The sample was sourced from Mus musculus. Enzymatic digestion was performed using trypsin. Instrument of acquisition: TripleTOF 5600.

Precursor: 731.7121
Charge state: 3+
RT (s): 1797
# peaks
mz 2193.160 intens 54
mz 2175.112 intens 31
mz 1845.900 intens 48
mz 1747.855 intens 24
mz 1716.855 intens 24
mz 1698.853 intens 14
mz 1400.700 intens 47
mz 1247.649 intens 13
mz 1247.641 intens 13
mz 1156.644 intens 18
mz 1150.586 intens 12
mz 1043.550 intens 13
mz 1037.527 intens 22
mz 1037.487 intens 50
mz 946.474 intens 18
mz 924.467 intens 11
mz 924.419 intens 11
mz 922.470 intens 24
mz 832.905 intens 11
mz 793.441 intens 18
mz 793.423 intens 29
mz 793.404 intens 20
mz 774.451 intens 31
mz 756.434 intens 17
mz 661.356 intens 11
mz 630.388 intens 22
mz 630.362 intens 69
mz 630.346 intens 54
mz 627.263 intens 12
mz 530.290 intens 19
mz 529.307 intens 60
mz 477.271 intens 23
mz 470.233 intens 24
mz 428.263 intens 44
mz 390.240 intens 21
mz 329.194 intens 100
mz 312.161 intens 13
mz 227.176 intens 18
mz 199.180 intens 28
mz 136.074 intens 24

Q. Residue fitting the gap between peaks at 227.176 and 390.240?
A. A difference of 163.064 is observed; it matches tyrosine (Y), residue mass 163.063.

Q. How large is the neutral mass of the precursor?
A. 2192.114 Da, found by subtracting 1.00728 from the m/z and multiplying the difference by 3.

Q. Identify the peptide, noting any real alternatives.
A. IIYSPTVGDPIDEYTTVPGR, very strong

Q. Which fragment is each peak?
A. y3 at 329.194, y4 at 428.263, y5 at 529.307, y6 at 630.362, y7 at 793.423, y8 at 922.470, y9 at 1037.487, y10 at 1150.586, y11 at 1247.641, y16 at 1716.855, b2 at 227.176, b3 at 390.240, b4 at 477.271, b7 at 774.451, b9 at 946.474, b10 at 1043.550, b11 at 1156.644, b13 at 1400.700, y3-17 at 312.161, y16-18 at 1698.853, b7-18 at 756.434, b16-18 at 1747.855, a2 at 199.180, immonium Y at 136.074